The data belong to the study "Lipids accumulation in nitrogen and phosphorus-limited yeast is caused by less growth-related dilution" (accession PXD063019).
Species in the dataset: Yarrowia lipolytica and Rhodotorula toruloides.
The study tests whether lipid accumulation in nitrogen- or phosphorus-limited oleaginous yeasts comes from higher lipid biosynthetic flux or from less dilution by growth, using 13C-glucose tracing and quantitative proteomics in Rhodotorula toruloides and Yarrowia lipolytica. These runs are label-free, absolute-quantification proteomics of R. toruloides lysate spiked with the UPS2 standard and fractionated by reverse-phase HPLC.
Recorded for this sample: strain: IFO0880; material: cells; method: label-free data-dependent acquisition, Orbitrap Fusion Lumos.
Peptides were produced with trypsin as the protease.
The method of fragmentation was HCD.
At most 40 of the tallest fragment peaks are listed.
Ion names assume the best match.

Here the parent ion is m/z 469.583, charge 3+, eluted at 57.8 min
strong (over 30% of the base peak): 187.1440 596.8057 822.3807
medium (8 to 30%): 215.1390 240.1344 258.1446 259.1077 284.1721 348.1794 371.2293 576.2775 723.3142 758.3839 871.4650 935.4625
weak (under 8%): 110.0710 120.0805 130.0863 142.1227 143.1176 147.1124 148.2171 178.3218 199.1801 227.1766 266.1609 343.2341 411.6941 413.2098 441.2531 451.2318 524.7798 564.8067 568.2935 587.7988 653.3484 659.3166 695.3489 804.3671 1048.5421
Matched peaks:
147.1124  y1
284.1721  y2
413.2098  y3
576.2775  y4
723.3142  y5
822.3807  y6
411.6941  y6^2
935.4625  y7
1048.5421  y8
524.7798  y8^2
568.2935  y9^2
596.8057  y10^2
653.3484  y11^2
215.1390  b2
130.0863  y1-NH3
266.1609  y2-H2O
659.3166  y5-CH4SO
758.3839  y6-CH4SO
804.3671  y6-H2O
871.4650  y7-CH4SO
564.8067  y10-CH4SO^2
587.7988  y10-H2O^2
187.1440  a2
199.1801  int(LI-CO)
227.1766  int(LI)
240.1344  int(LGS-H2O)
258.1446  int(LGS)
371.2293  int(LGSL)
110.0710  Imm-H
Best match: TLGSLIVM(+15.99)YEHK
Match confidence: confident, 99%
Alternatives: nothing close
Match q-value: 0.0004
Measured neutral mass: 1405.727 Da